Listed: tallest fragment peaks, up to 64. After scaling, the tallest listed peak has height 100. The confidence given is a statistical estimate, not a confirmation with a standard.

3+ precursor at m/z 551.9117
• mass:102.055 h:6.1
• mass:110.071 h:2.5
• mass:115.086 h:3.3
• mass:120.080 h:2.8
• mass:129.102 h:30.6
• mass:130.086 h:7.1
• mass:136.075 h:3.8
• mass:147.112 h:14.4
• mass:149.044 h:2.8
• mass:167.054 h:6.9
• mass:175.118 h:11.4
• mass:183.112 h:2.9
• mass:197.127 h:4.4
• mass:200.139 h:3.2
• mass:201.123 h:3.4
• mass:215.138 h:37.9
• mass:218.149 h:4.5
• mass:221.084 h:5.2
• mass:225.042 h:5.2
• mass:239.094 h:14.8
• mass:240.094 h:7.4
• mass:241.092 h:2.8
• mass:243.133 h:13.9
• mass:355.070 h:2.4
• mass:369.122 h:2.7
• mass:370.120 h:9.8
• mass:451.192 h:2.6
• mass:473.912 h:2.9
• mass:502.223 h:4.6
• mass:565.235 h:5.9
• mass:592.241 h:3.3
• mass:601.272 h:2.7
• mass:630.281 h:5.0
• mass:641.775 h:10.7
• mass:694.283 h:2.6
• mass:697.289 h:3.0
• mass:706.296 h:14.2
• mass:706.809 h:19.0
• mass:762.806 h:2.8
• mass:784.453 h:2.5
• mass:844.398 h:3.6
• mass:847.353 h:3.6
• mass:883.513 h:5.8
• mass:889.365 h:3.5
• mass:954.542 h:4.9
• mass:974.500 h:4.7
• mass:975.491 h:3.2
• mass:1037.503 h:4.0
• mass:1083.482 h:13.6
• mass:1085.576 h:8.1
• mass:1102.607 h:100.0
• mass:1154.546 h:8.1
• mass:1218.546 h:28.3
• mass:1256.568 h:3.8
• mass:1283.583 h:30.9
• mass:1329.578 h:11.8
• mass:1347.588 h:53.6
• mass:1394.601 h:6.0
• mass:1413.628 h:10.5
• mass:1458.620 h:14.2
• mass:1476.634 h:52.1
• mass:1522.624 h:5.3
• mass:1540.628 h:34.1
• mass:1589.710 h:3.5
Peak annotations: y1 +R (175.12); y3 +EM(+15.99) (451.19); y4 +N (565.24); y5 +E (694.28); y9++ (592.24); y10++ +V (641.78); y11++ +E (706.30); y12 +E (1540.63); b2 +IE (243.13); y5-CH4SO (630.28); y10-CH4SO (1218.55); y11-CH4SO (1347.59); y11-H2O++ (697.29); y12-CH4SO (1476.63); y12-H2O (1522.62); a2 (215.14); imm(E) (102.06)
Proposed sequence: IEEVRDAM(+15.99)ENEM(+15.99)R (99%)
Modifications: oxidation on M8 and oxidation on M12; Elemental formula: C64H108N20O27S2; Calculated mass: 1652.7134 Da; Precursor error: -0.1 ppm; Intensity explained: 41%; Bonds covered: 8 of 12; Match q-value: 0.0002; Protein: MICOS complex subunit MIC60 (IMMT, Q16891); Position in protein: 468-480; Organism: Homo sapiens; Observed mass: 1652.713 Da; Order taken from the database: R5-M8, E11-M12

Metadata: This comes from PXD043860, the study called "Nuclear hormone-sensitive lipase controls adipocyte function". The sample is from Homo sapiens. The protein sample was treated with trypsin for digestion. The data come from Q Exactive. Fragment peaks have been charge-reduced to 1+ wherever their charge could be determined.